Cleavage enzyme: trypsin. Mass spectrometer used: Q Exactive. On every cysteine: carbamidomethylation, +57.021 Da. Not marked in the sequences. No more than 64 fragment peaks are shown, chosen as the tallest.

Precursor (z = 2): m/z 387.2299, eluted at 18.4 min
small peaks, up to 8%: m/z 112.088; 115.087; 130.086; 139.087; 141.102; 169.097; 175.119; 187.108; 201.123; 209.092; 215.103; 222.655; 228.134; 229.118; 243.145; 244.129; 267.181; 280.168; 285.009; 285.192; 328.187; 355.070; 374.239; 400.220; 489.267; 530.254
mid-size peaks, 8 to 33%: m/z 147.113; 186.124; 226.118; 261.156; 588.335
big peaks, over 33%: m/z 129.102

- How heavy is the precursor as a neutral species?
  The value is 772.445 Da, the product of (m/z − 1.00728) and 2.

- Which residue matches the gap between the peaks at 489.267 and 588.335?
  Gap 99.068: valine (V), residue mass 99.068.

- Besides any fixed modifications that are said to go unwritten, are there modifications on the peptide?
  No.

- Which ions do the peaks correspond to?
  y1 +K = 147.113, y2 +N = 261.156, y3 +I = 374.239, y4 +D = 489.267, y5 +V = 588.335, b2 +GK = 186.124, b3 +V = 285.192, b4 +D = 400.220, y1-H2O = 129.102, y1-NH3 = 130.086, y2-H2O = 243.145, y2-NH3 = 244.129, b2-NH3 = 169.097, b3-H2O = 267.181, int. VDI = 328.187

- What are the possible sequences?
  GKVDINK (0.99)

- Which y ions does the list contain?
  y1, y2, y3, y4 and y5.